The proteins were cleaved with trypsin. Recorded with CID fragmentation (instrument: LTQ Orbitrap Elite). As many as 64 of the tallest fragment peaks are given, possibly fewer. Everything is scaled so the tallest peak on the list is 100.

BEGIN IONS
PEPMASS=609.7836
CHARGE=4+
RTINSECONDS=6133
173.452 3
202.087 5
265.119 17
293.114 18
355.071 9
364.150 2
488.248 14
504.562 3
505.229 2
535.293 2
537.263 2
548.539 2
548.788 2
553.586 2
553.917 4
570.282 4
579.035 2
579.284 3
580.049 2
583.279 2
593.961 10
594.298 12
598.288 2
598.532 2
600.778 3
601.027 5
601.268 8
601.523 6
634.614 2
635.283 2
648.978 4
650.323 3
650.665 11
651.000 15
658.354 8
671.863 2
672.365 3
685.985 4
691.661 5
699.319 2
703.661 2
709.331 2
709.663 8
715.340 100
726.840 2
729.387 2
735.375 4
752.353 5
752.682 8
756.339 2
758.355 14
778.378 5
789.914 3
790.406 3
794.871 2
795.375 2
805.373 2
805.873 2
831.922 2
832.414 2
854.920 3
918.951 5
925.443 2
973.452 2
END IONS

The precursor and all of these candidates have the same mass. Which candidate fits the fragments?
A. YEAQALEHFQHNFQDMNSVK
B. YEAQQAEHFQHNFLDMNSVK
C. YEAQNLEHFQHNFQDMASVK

C fits best.

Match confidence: 99%
Explained peaks:
715.340 y18(3+)
293.114 b2
265.119 a2
758.355 y19(3+)
691.661 y17(3+)
778.378 y7
648.978 y16(3+)
553.917 b13(3+) iso1
650.323 y6
504.562 b12(3+)
535.293 y5
795.375 y13(2+) iso1
364.150 b3
553.586 b13(3+)
699.319 b11(2+)
925.443 y8
756.339 b12(2+)
634.614 b15(3+)
794.871 y13(2+)